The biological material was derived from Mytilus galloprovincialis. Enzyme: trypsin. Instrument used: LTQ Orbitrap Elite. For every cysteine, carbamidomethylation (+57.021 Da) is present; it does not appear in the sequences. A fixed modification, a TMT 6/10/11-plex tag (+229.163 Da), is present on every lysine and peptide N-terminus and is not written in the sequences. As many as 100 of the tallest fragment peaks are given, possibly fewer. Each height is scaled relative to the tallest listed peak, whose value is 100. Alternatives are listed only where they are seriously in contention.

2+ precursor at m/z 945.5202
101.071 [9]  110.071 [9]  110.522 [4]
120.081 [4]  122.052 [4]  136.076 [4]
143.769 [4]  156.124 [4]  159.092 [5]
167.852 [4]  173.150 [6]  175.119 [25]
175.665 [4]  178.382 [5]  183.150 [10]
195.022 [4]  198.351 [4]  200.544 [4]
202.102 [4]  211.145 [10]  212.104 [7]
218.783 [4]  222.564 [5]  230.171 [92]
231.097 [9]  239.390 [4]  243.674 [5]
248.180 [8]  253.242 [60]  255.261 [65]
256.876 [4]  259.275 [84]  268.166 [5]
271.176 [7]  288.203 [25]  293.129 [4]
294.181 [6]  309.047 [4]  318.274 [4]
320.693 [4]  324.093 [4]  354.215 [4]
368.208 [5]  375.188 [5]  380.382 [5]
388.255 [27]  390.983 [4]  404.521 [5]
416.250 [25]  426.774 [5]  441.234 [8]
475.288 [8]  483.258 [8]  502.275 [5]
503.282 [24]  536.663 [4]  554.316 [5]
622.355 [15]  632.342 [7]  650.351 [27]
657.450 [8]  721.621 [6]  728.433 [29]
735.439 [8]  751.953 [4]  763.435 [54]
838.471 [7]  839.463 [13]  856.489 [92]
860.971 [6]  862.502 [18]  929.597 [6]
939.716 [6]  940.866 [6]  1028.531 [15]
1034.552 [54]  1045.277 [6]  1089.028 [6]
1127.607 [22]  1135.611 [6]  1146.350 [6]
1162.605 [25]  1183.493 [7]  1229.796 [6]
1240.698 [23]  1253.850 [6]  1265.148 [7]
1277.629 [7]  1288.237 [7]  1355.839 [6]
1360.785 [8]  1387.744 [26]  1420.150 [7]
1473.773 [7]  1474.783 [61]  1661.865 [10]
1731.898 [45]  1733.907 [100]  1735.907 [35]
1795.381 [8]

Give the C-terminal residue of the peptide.
R (arginine).

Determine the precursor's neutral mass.
Multiplying (m/z − 1.00728) by 2 gives a neutral mass of 1889.026 Da.

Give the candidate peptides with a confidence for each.
WSFLVGDQPLTEIR
Posterior probability: 99%

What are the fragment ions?
y1+ 175.119, y2+ 288.203, y6+ 728.433, y7+ 856.489, y9+ 1028.531, y10+ 1127.607, y11+ 1240.698, y13+ 1474.783, b1+ 416.250, b2+ 503.282, b3+ 650.351, b4+ 763.435, b5+ 862.502, b7+ 1034.552, b8+ 1162.605, y2-NH3+ 271.176, y7-H2O+ 838.471, y7-NH3+ 839.463, b3-H2O+ 632.342, a1+ 388.255, a2+ 475.288, a3+ 622.355, a4+ 735.439, internal PL-CO 183.150, internal PL 211.145, internal TE 231.097, internal PLTE 441.234, internal PLTEI 554.316, imm. Q 101.071, imm. F 120.081, imm. W 159.092, intact tag 230.171

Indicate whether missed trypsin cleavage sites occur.
The peptide contains none.

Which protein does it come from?
Hydrocephalus-inducing protein (MGAL_10B001985, A0A8B6ER63), residues 1201 to 1214.

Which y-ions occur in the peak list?
y1, y2, y6, y7, y9, y10, y11 and y13.